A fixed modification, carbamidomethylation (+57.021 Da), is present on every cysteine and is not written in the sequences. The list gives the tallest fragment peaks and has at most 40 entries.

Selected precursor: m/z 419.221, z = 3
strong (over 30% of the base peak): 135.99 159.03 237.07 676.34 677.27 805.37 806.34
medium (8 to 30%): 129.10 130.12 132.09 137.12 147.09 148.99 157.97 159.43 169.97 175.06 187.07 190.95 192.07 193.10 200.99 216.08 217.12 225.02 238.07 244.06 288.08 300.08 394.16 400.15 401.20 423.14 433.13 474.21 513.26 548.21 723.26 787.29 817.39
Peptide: TYWEYLRPK (firm, 98%)
Mods: none
Elemental formula: C61H86N14O15
Theoretical neutral mass: 1254.6397 Da
Intensity explained: 56%
Protein match: Acetyl-coenzyme A synthetase (acsA, Q112I3)
Residues: 493-501
Species: Trichodesmium erythraeum
Peaks accounted for: 147.09 [y1 +K] | 244.06 [y2 +P] | 400.15 [y3 +R] | 513.26 [y4 +L] | 676.34 [y5 +Y] | 805.37 [y6 +E] | 394.16 [y6-H2O++] | 433.13 [b3-H2O] | 237.07 [a2] | 423.14 [a3] | 135.99 [immonium Y] | 159.03 [immonium W] | 677.27 [y5 isotope] | 806.34 [y6 isotope]

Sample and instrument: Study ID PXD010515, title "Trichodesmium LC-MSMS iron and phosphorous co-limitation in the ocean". The sample comes from Trichodesmium erythraeum IMS101. Conditions of this sample: strain: IMS101. Digestion: trypsin. Acquisition was done on Orbitrap Fusion. The fragment scans are low resolution (about ±0.5 m/z).